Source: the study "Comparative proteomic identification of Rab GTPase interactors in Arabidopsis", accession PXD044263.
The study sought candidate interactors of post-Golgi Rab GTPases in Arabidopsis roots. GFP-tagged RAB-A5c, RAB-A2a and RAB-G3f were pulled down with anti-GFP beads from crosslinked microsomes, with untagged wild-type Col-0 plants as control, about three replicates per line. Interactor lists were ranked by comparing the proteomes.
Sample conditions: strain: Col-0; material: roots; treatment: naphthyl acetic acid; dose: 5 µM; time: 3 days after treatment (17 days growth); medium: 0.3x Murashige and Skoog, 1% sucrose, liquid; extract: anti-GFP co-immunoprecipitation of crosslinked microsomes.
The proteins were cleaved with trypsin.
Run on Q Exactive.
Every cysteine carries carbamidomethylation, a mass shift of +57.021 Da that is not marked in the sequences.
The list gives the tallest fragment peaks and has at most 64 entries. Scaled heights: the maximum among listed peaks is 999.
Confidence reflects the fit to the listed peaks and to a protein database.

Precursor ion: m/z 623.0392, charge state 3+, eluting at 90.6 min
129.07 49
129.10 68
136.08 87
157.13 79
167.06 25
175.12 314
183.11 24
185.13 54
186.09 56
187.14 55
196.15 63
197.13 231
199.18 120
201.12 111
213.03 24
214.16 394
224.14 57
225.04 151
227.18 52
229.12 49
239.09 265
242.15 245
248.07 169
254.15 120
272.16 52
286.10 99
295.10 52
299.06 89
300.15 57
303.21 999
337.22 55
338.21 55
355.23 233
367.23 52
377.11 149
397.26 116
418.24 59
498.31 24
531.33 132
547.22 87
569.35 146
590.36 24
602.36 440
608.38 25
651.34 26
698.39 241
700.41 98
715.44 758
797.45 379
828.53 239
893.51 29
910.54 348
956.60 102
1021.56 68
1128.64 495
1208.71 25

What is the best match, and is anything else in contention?
1. QLLIGTIGDQILALDKR - 0.99

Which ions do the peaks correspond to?
  175.12 y(1)
  303.21 y(2)
  418.24 y(3)
  531.33 y(4)
  602.36 y(5)
  715.44 y(6)
  828.53 y(7)
  956.60 y(8)
  1128.64 y(10)
  242.15 b(2)
  355.23 b(3)
  224.14 b(2)-H2O
  337.22 b(3)-H2O
  338.21 b(3)-NH3
  608.38 b(6)-H2O
  893.51 b(9)-H2O
  1021.56 b(10)-H2O
  214.16 a(2)
  157.13 LA-CO internal
  185.13 LA internal
  199.18 LL-CO internal
  201.12 LD-CO internal
  227.18 LL internal
  229.12 LD internal
  254.15 IGT-H2O internal
  272.16 IGT internal
  300.15 ALD internal

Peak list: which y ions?
y1, y2, y3, y4, y5, y6, y7, y8 and y10.

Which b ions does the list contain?
b2 and b3.

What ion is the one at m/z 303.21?
That's y(2) at m/z 303.21, in other words the last 2 residues (KR), charge 1+.

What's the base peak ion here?
mz=303.21; ion=y(2); description=the last 2 residues (KR), charge 1+